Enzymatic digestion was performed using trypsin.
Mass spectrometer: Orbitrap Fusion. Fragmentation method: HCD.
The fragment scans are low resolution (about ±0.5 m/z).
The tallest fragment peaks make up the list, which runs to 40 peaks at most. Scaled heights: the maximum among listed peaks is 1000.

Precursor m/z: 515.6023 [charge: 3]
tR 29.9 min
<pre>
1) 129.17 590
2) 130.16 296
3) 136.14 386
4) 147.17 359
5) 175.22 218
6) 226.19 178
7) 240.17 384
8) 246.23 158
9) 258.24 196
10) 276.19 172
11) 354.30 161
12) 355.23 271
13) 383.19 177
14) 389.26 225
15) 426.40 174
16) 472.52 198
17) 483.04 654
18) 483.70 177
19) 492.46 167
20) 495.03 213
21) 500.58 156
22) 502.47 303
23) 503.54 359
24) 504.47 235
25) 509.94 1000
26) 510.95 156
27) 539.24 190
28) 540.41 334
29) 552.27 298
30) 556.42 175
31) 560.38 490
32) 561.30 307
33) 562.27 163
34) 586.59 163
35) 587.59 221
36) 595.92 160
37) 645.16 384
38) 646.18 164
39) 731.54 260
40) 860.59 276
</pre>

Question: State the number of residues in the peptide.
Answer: 13 residues.

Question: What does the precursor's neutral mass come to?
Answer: With 1.00728 as the proton mass, (m/z − 1.00728) × 3 = 1543.785 Da.

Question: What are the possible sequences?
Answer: QQDANKETQLLEK, firm, 99%

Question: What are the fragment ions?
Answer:
- 147.17: y1
- 276.19: y2
- 389.26: y3
- 502.47: y4
- 731.54: y6
- 860.59: y7
- 495.03: y8 2+
- 552.27: y9 2+
- 587.59: y10 2+
- 645.16: y11 2+
- 129.17: y1-H2O
- 258.24: y2-H2O
- 240.17: b2-NH3
- 354.30: b3-H2O
- 355.23: b3-NH3
- 539.24: b5-H2O
- 509.94: precursor-H2O 3+

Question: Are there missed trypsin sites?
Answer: The peptide has 1, after K6.

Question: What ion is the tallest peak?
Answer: m/z 509.94, ion precursor-H2O 3+, the whole peptide after loss of water.